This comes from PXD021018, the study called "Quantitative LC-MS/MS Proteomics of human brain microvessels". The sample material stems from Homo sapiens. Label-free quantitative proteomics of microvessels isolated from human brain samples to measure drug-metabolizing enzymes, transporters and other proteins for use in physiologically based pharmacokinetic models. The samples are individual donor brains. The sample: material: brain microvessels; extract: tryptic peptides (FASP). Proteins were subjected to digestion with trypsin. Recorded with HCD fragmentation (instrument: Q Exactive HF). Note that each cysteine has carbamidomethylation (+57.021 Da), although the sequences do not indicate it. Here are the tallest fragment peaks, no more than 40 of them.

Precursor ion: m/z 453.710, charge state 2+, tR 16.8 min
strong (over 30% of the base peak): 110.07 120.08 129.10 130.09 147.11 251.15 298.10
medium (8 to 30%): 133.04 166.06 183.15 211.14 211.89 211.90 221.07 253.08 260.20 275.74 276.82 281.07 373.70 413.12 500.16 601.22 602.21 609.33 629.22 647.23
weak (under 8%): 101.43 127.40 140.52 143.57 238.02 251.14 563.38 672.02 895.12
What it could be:
- CHDSFLK: 0.99
Mods: only the fixed ones
Elemental formula: C39H59N11O12S
Intensity explained: 66%
Cleavages seen: 6 of 6
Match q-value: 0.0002
Peptide ends: one end was not made by the enzyme
Fragment assignments: 147.11 = y1; 130.09 = y1-NH3; 129.10 = y1-H2O; 110.07 = immonium H; 120.08 = immonium F; 298.10 = b2; 373.70 = y6++; 629.22 = b5-H2O; 500.16 = b4; 413.12 = b3; 609.33 = y5; 647.23 = b5; 260.20 = y2; 133.04 = a1